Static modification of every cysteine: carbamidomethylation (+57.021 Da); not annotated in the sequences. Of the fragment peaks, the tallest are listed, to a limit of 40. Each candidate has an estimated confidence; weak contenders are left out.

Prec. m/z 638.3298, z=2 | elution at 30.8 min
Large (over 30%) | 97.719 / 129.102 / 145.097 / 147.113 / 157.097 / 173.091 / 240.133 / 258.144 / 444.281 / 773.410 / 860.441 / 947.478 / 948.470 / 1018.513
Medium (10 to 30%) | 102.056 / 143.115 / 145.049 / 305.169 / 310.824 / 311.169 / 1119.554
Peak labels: 947.478 = y9 | 129.102 = a2 | 444.281 = y4 | 157.097 = b2 | 860.441 = y8 | 240.133 = b3-H2O | 145.097 = int(TA-CO) | 258.144 = b3 | 147.113 = y1 | 1018.513 = y10 | 173.091 = int(TA) | 773.410 = y7 | 1119.554 = y11 | 311.169 = b4-H2O
Leading candidate: GVTASSSNQPTVK 0.99
Chemical formula: C52H90N16O21 | Calculated mass: 1274.6466 Da | Share of listed intensity explained: 79% | Cleavages seen: 7 of 12 | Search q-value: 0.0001 | Precursor neutral mass: 1274.645 Da | Residues whose order the peaks leave open: G1-V2, S7-Q9, P10-V12

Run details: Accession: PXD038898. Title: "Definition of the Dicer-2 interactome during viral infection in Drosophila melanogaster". Species sampled: Drosophila melanogaster. Digestion protease: trypsin. The measurements were made on Q Exactive.